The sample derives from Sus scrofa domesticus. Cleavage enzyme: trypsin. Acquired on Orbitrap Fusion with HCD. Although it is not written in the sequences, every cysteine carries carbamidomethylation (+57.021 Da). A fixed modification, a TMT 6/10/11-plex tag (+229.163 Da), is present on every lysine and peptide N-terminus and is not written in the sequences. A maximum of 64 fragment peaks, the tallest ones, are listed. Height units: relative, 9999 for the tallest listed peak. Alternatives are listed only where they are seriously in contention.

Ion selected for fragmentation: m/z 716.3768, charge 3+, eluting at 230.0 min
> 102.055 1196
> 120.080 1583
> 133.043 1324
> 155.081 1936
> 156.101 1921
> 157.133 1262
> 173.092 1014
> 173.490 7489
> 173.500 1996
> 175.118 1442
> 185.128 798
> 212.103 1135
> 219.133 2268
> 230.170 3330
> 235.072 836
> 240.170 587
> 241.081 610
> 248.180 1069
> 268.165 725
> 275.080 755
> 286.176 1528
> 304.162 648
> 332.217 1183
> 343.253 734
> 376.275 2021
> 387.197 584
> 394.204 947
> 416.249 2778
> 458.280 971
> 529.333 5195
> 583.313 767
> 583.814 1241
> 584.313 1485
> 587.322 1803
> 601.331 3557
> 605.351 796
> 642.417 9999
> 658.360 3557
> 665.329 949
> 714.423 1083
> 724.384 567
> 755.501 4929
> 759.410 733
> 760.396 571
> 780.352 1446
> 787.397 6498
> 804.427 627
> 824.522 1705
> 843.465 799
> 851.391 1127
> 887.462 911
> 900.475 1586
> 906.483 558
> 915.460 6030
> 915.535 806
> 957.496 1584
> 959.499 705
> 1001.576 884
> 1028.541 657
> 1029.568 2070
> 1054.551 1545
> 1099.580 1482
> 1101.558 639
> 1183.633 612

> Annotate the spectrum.
y1 +R 175.12, y2 +E 304.16, y5 +TIM(ox) 665.33, y6 +D 780.35, y7 +A 851.39, b1 +W 416.25, b2 +L 529.33, b3 +L 642.42, b4 +L 755.50, b5 +C 915.54, b6 +N 1029.57, y3-CH4SO 387.20, y5-CH4SO 601.33, y7-CH4SO 787.40, y8-CH4SO 900.48, y9-CH4SO 957.50, y10-CH4SO 1054.55, a6 1001.58, int. PGL 268.17, imm(E) 102.06, imm(C(cam)) 133.04, intact tag 230.17

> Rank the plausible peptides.
WLLLCNPGLADTIM(ox)ER
Posterior probability: 99%

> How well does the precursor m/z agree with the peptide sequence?
The theoretical m/z is 716.3779, which gives an error of -1.5 ppm.

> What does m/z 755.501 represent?
The identity of the m/z 755.501 peak is b4: the first 4 residues (WLLL), charge 1+.

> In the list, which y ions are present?
y1, y2, y5, y6 and y7.

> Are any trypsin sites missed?
No.